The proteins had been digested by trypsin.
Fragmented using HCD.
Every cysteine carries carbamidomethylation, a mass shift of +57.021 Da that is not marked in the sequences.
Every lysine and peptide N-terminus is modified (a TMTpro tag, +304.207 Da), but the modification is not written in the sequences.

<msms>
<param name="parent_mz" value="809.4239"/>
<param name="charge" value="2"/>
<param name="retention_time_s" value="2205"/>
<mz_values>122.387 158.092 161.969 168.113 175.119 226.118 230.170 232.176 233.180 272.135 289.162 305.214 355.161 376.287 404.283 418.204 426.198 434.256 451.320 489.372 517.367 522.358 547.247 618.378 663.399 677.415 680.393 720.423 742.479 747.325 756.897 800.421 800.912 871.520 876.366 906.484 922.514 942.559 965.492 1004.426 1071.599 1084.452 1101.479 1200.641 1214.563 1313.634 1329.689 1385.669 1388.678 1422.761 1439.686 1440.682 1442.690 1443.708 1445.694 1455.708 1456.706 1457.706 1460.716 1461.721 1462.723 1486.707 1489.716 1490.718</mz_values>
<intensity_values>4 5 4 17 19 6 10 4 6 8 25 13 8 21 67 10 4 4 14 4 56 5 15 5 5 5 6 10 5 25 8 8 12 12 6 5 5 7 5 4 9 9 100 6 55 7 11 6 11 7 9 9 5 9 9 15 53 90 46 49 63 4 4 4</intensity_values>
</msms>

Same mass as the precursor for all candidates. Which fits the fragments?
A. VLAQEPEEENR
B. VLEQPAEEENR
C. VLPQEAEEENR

Choice C, VLPQEAEEENR. b and y ions matched to peaks: 13 for A, 15 for B and 17 for C.

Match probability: 0.99
Fragment matches:
ion	m/z
y9	1101.479
b1	404.283
b2	517.367
y10	1214.563
y2	289.162
y6	747.325
a1	376.287
y1	175.119
y4	547.247
intact tag	305.214
precursor-NH3++	800.912
b5	871.520
b9	1329.689
y3	418.204
b7	1071.599
y9-NH3	1084.452
internal PQE	355.161
precursor-H2O++	800.421
y2-NH3	272.135
b6	942.559
internal PQ	226.118
b8	1200.641
y7	876.366
b4	742.479
y1-NH3	158.092
internal PQEA	426.198
a2	489.372
y8	1004.426